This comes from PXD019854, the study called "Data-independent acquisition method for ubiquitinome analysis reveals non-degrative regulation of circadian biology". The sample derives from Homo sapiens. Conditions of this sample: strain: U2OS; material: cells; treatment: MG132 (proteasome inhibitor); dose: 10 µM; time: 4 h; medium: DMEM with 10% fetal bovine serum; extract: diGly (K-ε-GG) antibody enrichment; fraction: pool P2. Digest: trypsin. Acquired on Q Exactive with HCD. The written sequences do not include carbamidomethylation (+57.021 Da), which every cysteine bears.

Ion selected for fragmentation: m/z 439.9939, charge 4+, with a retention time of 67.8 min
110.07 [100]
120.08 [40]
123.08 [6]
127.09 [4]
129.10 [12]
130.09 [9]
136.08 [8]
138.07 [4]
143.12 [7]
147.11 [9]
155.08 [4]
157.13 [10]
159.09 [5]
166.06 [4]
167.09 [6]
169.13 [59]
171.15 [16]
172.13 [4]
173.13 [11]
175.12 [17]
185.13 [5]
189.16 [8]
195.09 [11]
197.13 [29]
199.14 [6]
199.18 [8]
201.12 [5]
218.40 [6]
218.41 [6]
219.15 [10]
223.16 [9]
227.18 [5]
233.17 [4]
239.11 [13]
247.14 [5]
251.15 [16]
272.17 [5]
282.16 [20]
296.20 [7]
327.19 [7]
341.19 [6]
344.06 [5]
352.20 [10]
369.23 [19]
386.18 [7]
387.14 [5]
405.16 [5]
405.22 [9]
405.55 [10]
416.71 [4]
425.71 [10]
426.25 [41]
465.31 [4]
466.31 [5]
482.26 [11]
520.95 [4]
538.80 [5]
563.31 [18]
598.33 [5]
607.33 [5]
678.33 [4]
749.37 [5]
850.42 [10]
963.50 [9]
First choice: PVVFTHLLTADHGPPR (99%)
Modifications: none
Monoisotopic mass: 1755.9420 Da
Error: +2.5 ppm
Explained intensity: 78%
Bond coverage: 13 of 15
Organism: Homo sapiens
What each peak is: 110.07: immonium H; 120.08: immonium F; 127.09: internal GP-CO; 155.08: internal GP; 167.09: internal HG-CO; 169.13: a2+; 171.15: internal VV-CO; 175.12: y1+; 195.09: internal HG; 197.13: b2+; 199.14: internal VV; 199.18: internal LL-CO; 219.15: internal VF-CO; 223.16: internal HL-CO; 227.18: internal LL; 239.11: internal TH; 247.14: internal VF; 251.15: internal HL; 272.17: y2+; 282.16: y5++; 296.20: b3+; 341.19: b6++; 352.20: y3-NH3+; 369.23: y3+; 386.18: internal FTH; 405.22: y11+++; 405.55: y11+++ isotope; 416.71: y8-H2O++; 425.71: y8++; 426.25: y4+; 482.26: y9++; 520.95: y14+++; 538.80: y10++; 563.31: y5+; 607.33: y11++; 678.33: y6+; 749.37: y7+; 850.42: y8+; 963.50: y9+